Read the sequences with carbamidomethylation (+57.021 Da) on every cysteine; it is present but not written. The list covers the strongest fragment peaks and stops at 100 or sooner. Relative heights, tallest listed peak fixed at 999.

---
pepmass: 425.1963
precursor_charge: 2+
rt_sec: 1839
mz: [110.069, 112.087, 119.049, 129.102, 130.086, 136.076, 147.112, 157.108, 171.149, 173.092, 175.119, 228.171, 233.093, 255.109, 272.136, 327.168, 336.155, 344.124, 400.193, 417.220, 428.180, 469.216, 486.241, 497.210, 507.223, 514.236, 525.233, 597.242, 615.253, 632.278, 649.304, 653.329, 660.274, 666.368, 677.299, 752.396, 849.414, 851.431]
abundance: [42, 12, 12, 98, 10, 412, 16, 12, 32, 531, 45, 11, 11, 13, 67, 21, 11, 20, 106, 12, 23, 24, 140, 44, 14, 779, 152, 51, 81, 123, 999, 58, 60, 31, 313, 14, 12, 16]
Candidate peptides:
* RDQNYPG (confidence 90%)
Formula: C35H52N12O13; Calculated monoisotopic mass: 848.3777 Da; Mass error: +0.4 ppm; Precursor neutral mass: 848.378 Da; Stretches of unproven order: R1-D2, P6-G7
Peak labels:
173.09 y2+ +PG
336.16 y3+ +Y
272.14 b2+ +RD
400.19 b3+ +Q
514.24 b4+ +N
677.30 b5+ +Y
255.11 b2-NH3+
497.21 b4-NH3+
660.27 b5-NH3+
486.24 a4+
649.30 a5+
112.09 imm R-NH3
136.08 imm Y

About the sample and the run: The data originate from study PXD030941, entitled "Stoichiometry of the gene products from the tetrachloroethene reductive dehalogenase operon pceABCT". Protease: trypsin. Instrument | Orbitrap Exploris 480.